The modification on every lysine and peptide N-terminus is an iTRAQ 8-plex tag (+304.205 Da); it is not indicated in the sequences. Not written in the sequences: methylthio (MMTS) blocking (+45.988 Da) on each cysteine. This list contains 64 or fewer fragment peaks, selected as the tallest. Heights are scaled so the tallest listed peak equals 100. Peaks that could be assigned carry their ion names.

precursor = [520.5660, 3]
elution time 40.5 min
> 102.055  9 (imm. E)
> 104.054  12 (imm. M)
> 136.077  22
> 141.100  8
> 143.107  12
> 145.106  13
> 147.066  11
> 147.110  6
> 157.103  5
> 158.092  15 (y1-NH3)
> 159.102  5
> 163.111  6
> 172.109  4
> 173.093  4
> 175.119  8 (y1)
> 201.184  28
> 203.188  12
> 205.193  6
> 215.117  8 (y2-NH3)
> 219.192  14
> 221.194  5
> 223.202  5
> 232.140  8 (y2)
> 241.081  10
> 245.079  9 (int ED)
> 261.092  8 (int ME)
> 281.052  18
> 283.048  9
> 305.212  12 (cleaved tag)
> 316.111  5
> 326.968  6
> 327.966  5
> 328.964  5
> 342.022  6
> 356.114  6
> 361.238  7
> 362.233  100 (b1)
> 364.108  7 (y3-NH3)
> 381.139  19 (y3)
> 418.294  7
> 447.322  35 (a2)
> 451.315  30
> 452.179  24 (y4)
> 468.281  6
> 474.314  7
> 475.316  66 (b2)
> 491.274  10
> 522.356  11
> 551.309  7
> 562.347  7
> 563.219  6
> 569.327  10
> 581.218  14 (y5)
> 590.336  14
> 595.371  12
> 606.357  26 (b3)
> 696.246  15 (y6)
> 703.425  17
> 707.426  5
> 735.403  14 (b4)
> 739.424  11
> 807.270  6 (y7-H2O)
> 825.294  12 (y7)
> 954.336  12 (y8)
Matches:
  GIMEEDEACGR: 99%
Modified residues: only the fixed ones
Formula: C54[13C]7H102N17[15N]O23S3
Monoisotopic mass: 1558.6733 Da
Mass error: +1.9 ppm
Explained intensity: 52%
Source protein: Junction plakoglobin (JUP, P14923)
Taxon: Homo sapiens
Observed mass: 1558.676 Da
Order not fixed by the main ion series: none

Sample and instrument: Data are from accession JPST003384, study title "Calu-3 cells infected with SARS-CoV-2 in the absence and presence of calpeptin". The sample originates from Homo sapiens. Sample conditions: strain: Calu-3; material: cells. The protein sample was treated with trypsin for digestion. The instrument in this experiment was TripleTOF 5600.